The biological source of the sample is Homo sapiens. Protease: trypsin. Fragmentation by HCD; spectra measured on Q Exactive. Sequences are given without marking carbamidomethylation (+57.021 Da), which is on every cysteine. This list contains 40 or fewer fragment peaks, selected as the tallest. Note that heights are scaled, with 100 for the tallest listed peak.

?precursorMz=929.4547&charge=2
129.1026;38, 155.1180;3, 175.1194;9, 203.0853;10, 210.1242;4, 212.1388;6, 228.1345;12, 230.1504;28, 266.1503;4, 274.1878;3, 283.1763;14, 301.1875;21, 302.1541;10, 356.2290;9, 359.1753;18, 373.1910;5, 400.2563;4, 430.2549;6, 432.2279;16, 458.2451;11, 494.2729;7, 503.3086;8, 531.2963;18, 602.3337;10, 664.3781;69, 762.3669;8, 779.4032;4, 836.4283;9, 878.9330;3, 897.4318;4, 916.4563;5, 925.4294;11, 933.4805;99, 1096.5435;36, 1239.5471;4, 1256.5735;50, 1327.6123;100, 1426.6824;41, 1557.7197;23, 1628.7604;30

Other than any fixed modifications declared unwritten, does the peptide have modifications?
Yes, it carries deamidation on N11.

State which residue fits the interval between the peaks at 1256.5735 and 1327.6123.
The gap equals 71.0388 and corresponds to alanine (A), which has a residue mass of 71.0371.

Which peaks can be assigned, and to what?
y1+ = 175.1194 | y2+ = 274.1878 | y4+ = 494.2729 | y6+ = 664.3781 | y7+ = 779.4032 | y8+ = 836.4283 | y9+ = 933.4805 | y10+ = 1096.5435 | y11+ = 1256.5735 | y12+ = 1327.6123 | y13+ = 1426.6824 | y14+ = 1557.7197 | y15+ = 1628.7604 | y16++ = 878.9330 | b2+ = 230.1504 | b3+ = 301.1875 | b4+ = 432.2279 | b5+ = 531.2963 | b6+ = 602.3337 | b7+ = 762.3669 | b8+ = 925.4294 | y9-NH3+ = 916.4563 | y11-NH3+ = 1239.5471 | b2-H2O+ = 212.1388 | b3-H2O+ = 283.1763 | a8+ = 897.4318 | int AM = 203.0853 | int GLG = 228.1345 | int AMV = 302.1541 | int AMVA = 373.1910

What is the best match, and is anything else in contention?
TKAMVACYPGN(+0.98)GLGYVR, probability 99%

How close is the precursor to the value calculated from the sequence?
Against the calculated m/z of 929.4529, the error is +1.9 ppm.

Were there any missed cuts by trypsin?
1: after K2.

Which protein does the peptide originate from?
Prolyl hydroxylase EGLN2 (EGLN2, Q96KS0), residues 280 to 296.